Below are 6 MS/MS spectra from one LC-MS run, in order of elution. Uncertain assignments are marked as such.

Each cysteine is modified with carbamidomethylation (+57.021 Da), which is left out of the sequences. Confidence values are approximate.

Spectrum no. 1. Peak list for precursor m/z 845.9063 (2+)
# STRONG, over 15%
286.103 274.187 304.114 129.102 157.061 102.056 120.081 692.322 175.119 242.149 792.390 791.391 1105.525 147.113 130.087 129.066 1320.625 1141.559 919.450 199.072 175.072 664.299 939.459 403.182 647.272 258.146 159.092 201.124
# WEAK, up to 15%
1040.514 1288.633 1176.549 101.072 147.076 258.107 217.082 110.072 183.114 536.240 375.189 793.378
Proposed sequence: GALQ[Deamidated]GSAWQVSSEDVR
Confidence: high, 98%
Next best: n/a
Bond coverage: 9 of 15
Fragment assignments: 101.072 a2, 102.056 imm. E, 129.066 b2, 159.092 imm. W, 175.119 y1, 242.149 b3, 274.187 y2, 692.322 y6, 791.391 y7, 919.450 y8, 1105.525 y9, 1320.625 y12
Probable second peptide in the scan: SSEVFTTFKQEMEK (2+), giving 147.113 y1, 175.072 b2, 304.114 b3, 403.182 b4, 536.240 y4, 664.299 y5, 792.390 y6, 939.459 y7, 1040.514 y8, 1141.559 y9, 1288.633 y10

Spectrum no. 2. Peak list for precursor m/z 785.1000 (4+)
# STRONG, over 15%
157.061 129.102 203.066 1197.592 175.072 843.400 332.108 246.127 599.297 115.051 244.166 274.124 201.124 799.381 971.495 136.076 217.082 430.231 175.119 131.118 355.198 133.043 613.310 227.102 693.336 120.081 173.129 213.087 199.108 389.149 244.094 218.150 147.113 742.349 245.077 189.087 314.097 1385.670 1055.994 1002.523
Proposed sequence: SDSEDICLFTKDEPN[Deamidated]STPEKTEQFYR
Confidence: fairly high, 90%
Next best: n/a
Bond coverage: 9 of 25
Fragment assignments: 120.081 imm. F, 133.043 imm. C(cam), 136.076 imm. Y, 175.072 a2, 175.119 y1, 203.066 b2, 314.097 int. DSE-H2O, 332.108 int. DSE, 355.198 int. PEK, 389.149 int. DIC, 599.297 y9(2+), 613.310 y4, 693.336 y11(2+), 742.349 y5, 799.381 y13(2+), 843.400 y6, 971.495 y7, 1197.592 y9, 1385.670 y11

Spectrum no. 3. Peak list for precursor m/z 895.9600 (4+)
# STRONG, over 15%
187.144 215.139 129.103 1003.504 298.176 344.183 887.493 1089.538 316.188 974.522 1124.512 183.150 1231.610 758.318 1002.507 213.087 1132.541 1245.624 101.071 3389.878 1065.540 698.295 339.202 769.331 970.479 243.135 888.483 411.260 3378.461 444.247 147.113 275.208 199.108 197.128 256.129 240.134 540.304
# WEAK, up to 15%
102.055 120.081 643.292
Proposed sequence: ESEKPLQTGLPTGLTENQSGGPLGVDSPSAELDKK picked at isotope +1
Confidence: low, 60%
Next best: n/a
Fragment assignments: 101.071 imm. Q, 102.055 a1, 129.103 y1-H2O, 147.113 y1, 256.129 int. PTG, 275.208 y2, 339.202 int. PLQ, 344.183 int. LTE, 444.247 y8(2+), 887.493 y8, 970.479 b9, 974.522 y9, 1065.540 b10-H2O, 1089.538 y10, 1245.624 y12

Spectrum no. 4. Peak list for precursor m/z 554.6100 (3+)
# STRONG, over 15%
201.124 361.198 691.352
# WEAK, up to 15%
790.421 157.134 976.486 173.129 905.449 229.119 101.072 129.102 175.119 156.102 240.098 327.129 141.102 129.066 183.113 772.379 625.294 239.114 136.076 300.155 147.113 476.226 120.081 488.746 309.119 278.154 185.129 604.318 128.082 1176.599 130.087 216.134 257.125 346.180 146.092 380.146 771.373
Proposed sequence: DIQQ[Deamidated]SLADVSKDWR
Confidence: low, 60%
Next best: DIQ[Deamidated]QSLADVSKDWR (low, 40%)
Fragment assignments, assuming the first: 101.072 imm. Q, 157.134 int. LA-CO, 175.119 y1, 185.129 int. LA, 201.124 a2, 216.134 int. SK, 229.119 b2, 300.155 int. LAD, 346.180 y5(2+), 361.198 y2, 476.226 y3, 488.746 y8(2+), 604.318 y4, 691.352 y5, 790.421 y6, 905.449 y7, 976.486 y8, 1176.599 y10

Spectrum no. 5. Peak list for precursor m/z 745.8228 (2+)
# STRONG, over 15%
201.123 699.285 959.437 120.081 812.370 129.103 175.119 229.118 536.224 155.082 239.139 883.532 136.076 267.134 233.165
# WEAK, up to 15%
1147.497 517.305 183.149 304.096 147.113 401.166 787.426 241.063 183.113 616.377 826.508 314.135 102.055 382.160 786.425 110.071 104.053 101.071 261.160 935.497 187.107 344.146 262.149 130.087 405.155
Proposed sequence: DLDGMFIYNCSR
Confidence: high, 99%
Next best: n/a
Bond coverage: 9 of 11
Fragment assignments: 104.053 imm. M, 120.081 imm. F, 136.076 imm. Y, 175.119 y1, 201.123 a2, 229.118 b2, 233.165 int. FI-CO, 261.160 int. FI, 262.149 y2, 304.096 int. DGM, 344.146 b3, 401.166 b4, 405.155 y3-NH3, 536.224 y4, 699.285 y5, 812.370 y6, 959.437 y7, 1147.497 y9

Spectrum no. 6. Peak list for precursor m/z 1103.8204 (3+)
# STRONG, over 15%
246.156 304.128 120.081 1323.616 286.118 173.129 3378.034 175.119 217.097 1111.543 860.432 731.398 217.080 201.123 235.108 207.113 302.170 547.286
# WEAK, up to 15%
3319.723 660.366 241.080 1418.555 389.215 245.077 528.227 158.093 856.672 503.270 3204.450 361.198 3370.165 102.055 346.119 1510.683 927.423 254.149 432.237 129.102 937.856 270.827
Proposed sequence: FSSITDTDICNAMACLGEPDHNEALSVDAR
Confidence: fairly high, 90%
Next best: n/a
Bond coverage: 10 of 29
Fragment assignments: 102.055 imm. E, 120.081 imm. F, 158.093 y1-NH3, 173.129 int. SI-CO, 175.119 y1, 201.123 int. SI, 207.113 a2, 217.080 int. TD, 217.097 b2-H2O, 235.108 b2, 246.156 y2, 302.170 int. SIT, 304.128 b3-H2O, 346.119 int. CNA, 547.286 y5, 660.366 y6, 731.398 y7, 860.432 y8, 927.423 y17(2+), 1111.543 y10, 1323.616 y12

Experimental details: The sample analysed here came from Homo sapiens. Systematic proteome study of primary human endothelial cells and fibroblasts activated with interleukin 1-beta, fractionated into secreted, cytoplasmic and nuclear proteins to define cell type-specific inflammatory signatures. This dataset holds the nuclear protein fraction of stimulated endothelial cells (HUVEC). Cells stimulated with IL-1beta, fractionated into secreted, cytoplasmic and nuclear fractions; tryptic digests analysed by data-dependent bottom-up LC-MS/MS on a Q Exactive Orbitrap, label-free quantification with MaxQuant. The sample: strain: HUVEC (primary human umbilical vein endothelial cells); material: endothelial cells; treatment: interleukin 1-beta; extract: nuclear protein fraction; method: label-free DDA, Q Exactive. Protease: trypsin. Fragment ions were generated by HCD.